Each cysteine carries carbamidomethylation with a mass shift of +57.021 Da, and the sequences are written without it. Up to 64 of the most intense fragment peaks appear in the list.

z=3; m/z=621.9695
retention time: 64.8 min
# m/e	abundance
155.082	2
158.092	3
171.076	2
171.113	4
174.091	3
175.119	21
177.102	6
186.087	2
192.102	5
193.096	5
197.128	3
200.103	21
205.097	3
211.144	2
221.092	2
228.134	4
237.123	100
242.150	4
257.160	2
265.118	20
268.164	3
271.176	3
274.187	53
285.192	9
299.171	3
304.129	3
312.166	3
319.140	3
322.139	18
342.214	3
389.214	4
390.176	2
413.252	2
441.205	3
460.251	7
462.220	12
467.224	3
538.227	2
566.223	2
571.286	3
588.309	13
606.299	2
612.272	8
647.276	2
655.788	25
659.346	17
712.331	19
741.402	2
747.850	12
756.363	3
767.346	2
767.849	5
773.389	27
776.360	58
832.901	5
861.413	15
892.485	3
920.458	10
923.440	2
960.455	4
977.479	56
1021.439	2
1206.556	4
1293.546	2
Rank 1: AAGLGALSGQDNADRYER
How sure: 99%
Mods: none
Formula: C76H122N26O29
Mass error: -0.2 ppm
Share of listed intensity explained: 36%
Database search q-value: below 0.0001
Protein: Sarcosine oxidase, alpha subunit family (SPO1746, Q5LSM1)
Precursor neutral mass: 1862.887 Da
Fragment ions:
| m/z | ion |
|---|---|
| 158.092 | y1-NH3 |
| 175.119 | y1 |
| 200.103 | b3 |
| 228.134 | int GLG |
| 242.150 | int AGL |
| 299.171 | int AGLG |
| 312.166 | y4^2+ |
| 462.220 | y7^2+ |
| 467.224 | y3 |
| 606.299 | y4-NH3 |
| 612.272 | y10^2+ |
| 647.276 | y11-NH3^2+ |
| 655.788 | y11^2+ |
| 712.331 | y12^2+ |
| 747.850 | y13^2+ |
| 767.849 | y14-NH3^2+ |
| 776.360 | y14^2+ |
| 832.901 | y15^2+ |
| 861.413 | y16^2+ |
| 923.440 | y7 |
| 1021.439 | y8-NH3 |
| 1293.546 | y11-NH3 |
Probable second peptide in the scan: TYGFNAQADVR (2+, m/z 621.30): b2 265.118, y2 274.187, b3 322.139, y3 389.214, y4 460.251, y5 588.309, y6 659.346, y7 773.389, y8 920.458, y9 977.479

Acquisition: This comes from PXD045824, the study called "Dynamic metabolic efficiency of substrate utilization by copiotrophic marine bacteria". Species in the dataset: Alteromonas macleodii and Ruegeria pomeroyi DSS-3. Sample details: strain: DSS-3; material: cells; medium: acetate. Enzyme used for proteolysis: trypsin. The measurements were made on Orbitrap Fusion.